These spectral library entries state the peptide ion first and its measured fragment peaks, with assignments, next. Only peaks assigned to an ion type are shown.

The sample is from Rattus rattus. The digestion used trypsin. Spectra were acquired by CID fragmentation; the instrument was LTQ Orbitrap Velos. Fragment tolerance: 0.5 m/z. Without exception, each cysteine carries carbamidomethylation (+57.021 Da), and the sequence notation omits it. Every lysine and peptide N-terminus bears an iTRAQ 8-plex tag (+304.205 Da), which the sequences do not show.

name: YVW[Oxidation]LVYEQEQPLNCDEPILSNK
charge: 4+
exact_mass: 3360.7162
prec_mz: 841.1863
Mz: [283.24, 440.38, 451.43, 468.34, 469.46, 565.51, 566.54, 567.37, 568.46, 634.47, 635.39, 636.49, 652.47, 653.41, 690.54, 748.57, 765.62, 766.76, 852.80, 864.59, 882.68, 883.72, 916.53, 957.77, 963.69, 975.84, 976.75, 980.85, 981.68, 1086.75, 1104.78, 1144.76, 1145.76, 1273.80, 1530.88]
RelativeIntensity: [0.14, 0.06, 0.22, 0.14, 0.05, 0.33, 0.11, 0.93, 0.20, 0.07, 0.14, 0.06, 1.00, 0.21, 0.13, 0.06, 0.32, 0.19, 0.13, 0.05, 0.08, 0.05, 0.09, 0.07, 0.05, 0.21, 0.10, 0.12, 0.33, 0.08, 0.06, 0.18, 0.10, 0.11, 0.05]
label: ["y2 2+", "a1", "y1", "b1", "b1 13C", "y2", "y2 13C", "b2", "b2 13C", "y3-H2O", "y3-NH3", "y3-NH3 13C", "y3", "y3 13C", "y9 2+", "y4-NH3", "y4", "y4 13C", "y12 2+", "b4-H2O", "b4", "b4 13C", "y13 2+", "y6-H2O", "b5-H2O", "y6", "y6 13C", "y14 2+", "b5", "y7-H2O", "y7", "b6", "b6 13C", "b7", "b9"]
P(correct): 0.90